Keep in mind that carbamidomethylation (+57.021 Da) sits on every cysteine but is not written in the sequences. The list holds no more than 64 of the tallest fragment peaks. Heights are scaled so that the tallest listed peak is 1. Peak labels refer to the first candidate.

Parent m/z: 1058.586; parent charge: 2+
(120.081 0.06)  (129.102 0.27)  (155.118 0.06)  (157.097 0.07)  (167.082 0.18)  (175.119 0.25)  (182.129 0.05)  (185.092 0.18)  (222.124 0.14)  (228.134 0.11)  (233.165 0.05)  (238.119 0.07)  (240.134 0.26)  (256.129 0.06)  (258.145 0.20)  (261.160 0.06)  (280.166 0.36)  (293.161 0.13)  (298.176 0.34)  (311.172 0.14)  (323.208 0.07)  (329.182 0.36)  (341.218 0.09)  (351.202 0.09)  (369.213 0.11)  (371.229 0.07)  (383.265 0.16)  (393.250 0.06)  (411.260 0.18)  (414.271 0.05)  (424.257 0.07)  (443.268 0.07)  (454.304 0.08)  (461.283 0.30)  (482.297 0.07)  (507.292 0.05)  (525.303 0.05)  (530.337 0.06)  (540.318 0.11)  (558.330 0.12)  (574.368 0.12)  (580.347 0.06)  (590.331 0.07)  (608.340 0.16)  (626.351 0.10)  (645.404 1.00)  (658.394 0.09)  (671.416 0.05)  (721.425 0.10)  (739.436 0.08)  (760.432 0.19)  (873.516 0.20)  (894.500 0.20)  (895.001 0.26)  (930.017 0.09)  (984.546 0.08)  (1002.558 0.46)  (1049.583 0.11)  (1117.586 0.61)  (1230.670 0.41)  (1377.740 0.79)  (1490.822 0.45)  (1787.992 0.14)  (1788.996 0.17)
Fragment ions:
645.40,y6
1377.74,y12
1117.59,y10
1002.56,y9
1490.82,y13
1230.67,y11
280.17,int. PSI-18
329.18,b3
298.18,int. PSI
461.28,y4
240.13,b2-18
895.00,y16^2+ 13C
175.12,y1
258.15,b2
873.52,y8
894.50,y16^2+
760.43,y7
167.08,int. PS-18
411.26,int. PSII
185.09,int. PS
1789.00,y16 13C
608.34,b6-18
1787.99,y16
311.17,b3-18
574.37,y5
558.33,int. PSIIF
1049.58,parent-18^2+
369.21,int. APSI
721.43,b7-18
626.35,b6
930.02,y17^2+
984.55,y9-18
739.44,b7
238.12,int. APS-18
157.10,int. PS-28
443.27,y4-18
256.13,int. APS
120.08,immonium F
261.16,int. IF
671.42,int. PSIIFI
233.17,int. IF-28
Putative peptide: EKAPSIIFIDELDAIGTKR
Confidence in the match: 99%
Modifications: none | Chemical formula: C95H158N24O30 | Calculated mass: 2115.1576 Da | Protein's organism: Homo sapiens | Residues the ladder does not order: E1-K2, P4-I6, G16-K18

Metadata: Sampled organism(s): Homo sapiens. Proteins were digested with trypsin. The technique used to fragment the peptides was HCD.